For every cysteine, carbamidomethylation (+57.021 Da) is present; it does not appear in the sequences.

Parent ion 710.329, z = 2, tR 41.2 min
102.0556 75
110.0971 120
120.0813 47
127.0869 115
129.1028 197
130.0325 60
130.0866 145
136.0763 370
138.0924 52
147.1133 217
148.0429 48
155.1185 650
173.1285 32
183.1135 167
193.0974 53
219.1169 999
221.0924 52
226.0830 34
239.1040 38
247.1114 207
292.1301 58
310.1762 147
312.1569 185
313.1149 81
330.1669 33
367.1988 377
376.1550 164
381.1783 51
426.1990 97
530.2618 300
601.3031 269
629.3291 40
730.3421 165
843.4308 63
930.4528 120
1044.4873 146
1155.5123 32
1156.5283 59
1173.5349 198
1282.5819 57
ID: M[Oxidation]VENSLEAYGYK
Confidence in the match: 99%
Modifications: oxidation on M1 | Molecular formula: C62H94N14O22S | Calculated mass: 1418.6388 Da | Bonds covered: 10 of 11 | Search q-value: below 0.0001 | Source protein: Formate acetyltransferase (pflB, A0AAE6IX37) | Protein positions: 113-124 | Residues whose order the peaks leave open: M1-V2
Ions assigned:
102.0556 E immonium
129.1028 y1-H2O+
130.0866 y1-NH3+
136.0763 Y immonium
147.1133 y1+
183.1135 b2-CH4SO+
193.0974 internal YG-CO
219.1169 a2+
221.0924 internal YG
247.1114 b2+
292.1301 internal AYG
310.1762 y2+
312.1569 b3-CH4SO+
330.1669 internal SLE
367.1988 y3+
376.1550 b3+
426.1990 b4-CH4SO+
530.2618 y4+
601.3031 y5+
730.3421 y6+
843.4308 y7+
930.4528 y8+
1156.5283 y10-NH3+
1173.5349 y10+

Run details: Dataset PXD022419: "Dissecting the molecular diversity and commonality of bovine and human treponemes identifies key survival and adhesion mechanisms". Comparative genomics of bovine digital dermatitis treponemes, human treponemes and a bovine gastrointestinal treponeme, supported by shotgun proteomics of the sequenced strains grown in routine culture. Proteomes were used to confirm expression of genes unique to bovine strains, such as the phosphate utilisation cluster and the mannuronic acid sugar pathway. Digestion was done with trypsin. What were the spectra measured on? Q Exactive.